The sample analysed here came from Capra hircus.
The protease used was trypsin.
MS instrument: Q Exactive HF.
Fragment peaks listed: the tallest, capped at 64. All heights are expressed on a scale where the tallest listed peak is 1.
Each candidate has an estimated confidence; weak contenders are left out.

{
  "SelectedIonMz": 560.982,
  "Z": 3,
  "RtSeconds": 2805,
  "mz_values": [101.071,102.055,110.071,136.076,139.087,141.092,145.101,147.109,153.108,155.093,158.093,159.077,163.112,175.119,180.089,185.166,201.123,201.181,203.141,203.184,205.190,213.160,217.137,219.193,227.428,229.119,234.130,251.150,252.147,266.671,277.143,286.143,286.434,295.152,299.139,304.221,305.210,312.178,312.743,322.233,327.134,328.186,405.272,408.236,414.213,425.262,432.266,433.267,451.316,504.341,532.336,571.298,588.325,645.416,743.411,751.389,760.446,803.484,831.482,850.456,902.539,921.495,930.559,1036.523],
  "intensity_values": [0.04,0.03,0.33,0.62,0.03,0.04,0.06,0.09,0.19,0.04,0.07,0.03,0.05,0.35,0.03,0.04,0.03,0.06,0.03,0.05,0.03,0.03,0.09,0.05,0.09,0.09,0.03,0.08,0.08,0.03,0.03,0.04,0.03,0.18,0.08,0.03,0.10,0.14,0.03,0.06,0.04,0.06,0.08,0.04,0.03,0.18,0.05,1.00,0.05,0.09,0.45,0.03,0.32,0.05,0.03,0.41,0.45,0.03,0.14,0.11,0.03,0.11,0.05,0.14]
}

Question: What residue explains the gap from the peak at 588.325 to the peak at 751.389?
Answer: Spacing 163.064 -> tyrosine (Y), residue mass 163.063.

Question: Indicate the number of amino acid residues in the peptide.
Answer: It contains 11 residues.

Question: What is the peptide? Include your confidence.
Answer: [iTRAQ8plex]-QVLDAVYYLHR
How sure: 0.99

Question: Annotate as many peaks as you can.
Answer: 175.119 y1+; 312.178 y2+; 425.262 y3+; 588.325 y4+; 751.389 y5+; 850.456 y6+; 921.495 y7+; 1036.523 y8+; 433.267 b1+; 532.336 b2+; 645.416 b3+; 760.446 b4+; 831.482 b5+; 930.559 b6+; 158.093 y1-NH3+; 295.152 y2-NH3+; 408.236 y3-NH3+; 571.298 y4-NH3+; 405.272 a1+; 504.341 a2+; 185.166 internal-VL-CO; 201.123 internal-LD-CO; 213.160 internal-VL; 229.119 internal-LD; 251.150 internal-LH; 299.139 internal-YY-CO; 327.134 internal-YY; 328.186 internal-VLD; 414.213 internal-YLH; 101.071 imm(Q); 110.071 imm(H); 136.076 imm(Y)

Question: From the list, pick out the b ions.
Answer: b1, b2, b3, b4, b5 and b6.